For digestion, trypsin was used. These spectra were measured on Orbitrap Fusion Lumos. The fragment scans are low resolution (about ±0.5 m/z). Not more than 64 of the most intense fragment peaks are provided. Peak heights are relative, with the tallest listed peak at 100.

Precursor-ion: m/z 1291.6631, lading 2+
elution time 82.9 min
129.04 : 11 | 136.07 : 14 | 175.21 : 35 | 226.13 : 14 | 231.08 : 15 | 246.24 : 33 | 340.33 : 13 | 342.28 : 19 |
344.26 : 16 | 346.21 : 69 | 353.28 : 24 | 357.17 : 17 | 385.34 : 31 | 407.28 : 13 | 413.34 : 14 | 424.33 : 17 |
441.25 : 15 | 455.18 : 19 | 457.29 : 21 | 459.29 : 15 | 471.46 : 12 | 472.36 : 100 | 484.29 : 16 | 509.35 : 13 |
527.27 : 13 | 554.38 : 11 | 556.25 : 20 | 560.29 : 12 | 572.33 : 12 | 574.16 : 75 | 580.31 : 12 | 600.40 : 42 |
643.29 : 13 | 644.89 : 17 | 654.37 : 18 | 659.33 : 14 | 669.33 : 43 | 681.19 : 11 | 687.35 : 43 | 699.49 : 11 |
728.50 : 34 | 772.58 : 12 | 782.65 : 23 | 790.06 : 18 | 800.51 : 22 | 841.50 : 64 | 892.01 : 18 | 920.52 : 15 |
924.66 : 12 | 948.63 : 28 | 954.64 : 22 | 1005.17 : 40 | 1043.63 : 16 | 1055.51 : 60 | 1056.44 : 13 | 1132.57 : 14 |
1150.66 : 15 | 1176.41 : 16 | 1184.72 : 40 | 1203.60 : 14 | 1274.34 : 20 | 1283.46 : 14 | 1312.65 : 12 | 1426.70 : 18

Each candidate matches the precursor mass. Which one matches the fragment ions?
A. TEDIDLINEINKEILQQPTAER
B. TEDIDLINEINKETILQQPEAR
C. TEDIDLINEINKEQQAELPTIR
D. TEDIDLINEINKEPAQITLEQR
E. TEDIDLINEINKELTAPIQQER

The answer is B, TEDIDLINEINKETILQQPEAR. Count of matched b and y ions: 17 for A, 23 for B, 18 for C, 17 for D and 19 for E.

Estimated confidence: 99%
Marked peaks: 472.36 (y(4)+) | 574.16 (b(5)+) | 346.21 (b(3)+) | 841.50 (y(7)+) | 1055.51 (y(9)+) | 669.33 (b(6)-H2O+) | 687.35 (b(6)+) | 600.40 (y(5)+) | 1005.17 (y(17)++) | 1184.72 (y(10)+) | 175.21 (y(1)+) | 728.50 (y(6)+) | 246.24 (y(2)+) | 948.63 (y(16)++) | 800.51 (b(7)+) | 954.64 (y(8)+) | 556.25 (b(5)-H2O+) | 892.01 (y(15)++) | 357.17 (y(3)-H2O+) | 1043.63 (b(9)+) | 459.29 (b(4)+) | 441.25 (b(4)-H2O+) | 231.08 (b(2)+) | 659.33 (a(6)+) | 1056.44 (y(9)+ isotope) | 772.58 (a(7)+)